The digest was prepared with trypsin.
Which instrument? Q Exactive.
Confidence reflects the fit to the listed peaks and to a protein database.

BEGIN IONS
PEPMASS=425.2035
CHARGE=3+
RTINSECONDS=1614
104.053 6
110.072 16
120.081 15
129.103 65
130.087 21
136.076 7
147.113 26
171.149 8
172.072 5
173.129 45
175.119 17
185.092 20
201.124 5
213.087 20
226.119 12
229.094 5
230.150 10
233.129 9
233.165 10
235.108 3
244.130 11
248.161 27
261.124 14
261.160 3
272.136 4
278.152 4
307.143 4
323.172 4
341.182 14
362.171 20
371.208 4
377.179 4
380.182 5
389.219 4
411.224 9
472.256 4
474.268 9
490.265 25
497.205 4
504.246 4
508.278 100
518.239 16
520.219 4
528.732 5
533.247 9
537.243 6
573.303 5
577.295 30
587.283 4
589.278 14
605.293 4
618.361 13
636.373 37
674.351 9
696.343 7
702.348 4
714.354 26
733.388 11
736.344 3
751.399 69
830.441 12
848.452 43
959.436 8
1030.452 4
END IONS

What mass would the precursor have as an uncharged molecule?
M = (m/z − 1.00728) × 3 = 1272.589 Da.

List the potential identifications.
SLNGGMHSLSDR (0.99)

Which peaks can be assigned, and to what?
y1 +R at 175.119 | y3 +SD at 377.179 | y4 +L at 490.265 | y5 +S at 577.295 | y6 +H at 714.354 | y9 +GGM at 959.436 | y10^2 +N at 537.243 | b2 +SL at 201.124 | y2-H2O at 272.136 | y4-H2O at 472.256 | y6-H2O at 696.343 | y10-NH3^2 at 528.732 | a2 at 173.129 | int. NGG at 229.094 | immonium M at 104.053 | immonium H at 110.072

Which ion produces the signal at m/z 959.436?
The ion at m/z 959.436 is y9, corresponding to the last 9 residues (GGMHSLSDR), charge 1+.

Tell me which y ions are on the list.
y1, y3, y4, y5, y6, y9 and y10.

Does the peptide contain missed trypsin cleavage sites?
Count: 0.